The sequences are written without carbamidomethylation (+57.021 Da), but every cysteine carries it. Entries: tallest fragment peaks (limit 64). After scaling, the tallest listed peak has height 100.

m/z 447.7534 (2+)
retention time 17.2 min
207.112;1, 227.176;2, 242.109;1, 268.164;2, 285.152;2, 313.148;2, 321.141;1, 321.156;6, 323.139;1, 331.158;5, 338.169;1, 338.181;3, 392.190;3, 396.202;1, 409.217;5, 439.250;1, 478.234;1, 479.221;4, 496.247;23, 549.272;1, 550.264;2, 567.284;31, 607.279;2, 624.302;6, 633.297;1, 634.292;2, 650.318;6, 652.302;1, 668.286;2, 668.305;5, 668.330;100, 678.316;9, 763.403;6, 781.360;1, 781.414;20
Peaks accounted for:
y2 338.181
y3 409.217
y4 496.247
y5 567.284
y6 668.330
y7 781.414
b2 227.176
y2-NH3 321.156
y3-NH3 392.190
y4-H2O 478.234
y4-NH3 479.221
y5-H2O 549.272
y5-NH3 550.264
y6-H2O 650.318
y7-H2O 763.403
internal TASA 331.158
ID: LLTASAYR - 0.99
PTMs: none
Error: -5.4 ppm
Matched intensity: 84%
Bond coverage: 6 of 7
Measured neutral mass: 893.492 Da
Residues whose order the peaks leave open: Y7-R8

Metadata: The sample under study is from Rattus norvegicus. Sample conditions: material: primary oligodendrocyte culture cells; treatment: anti-PAK1 immunoprecipitation; time: 4 days in vitro; extract: PAK1 immunoprecipitate, in-gel trypsin digest. Digestion: trypsin. Instrument of acquisition: timsTOF Pro.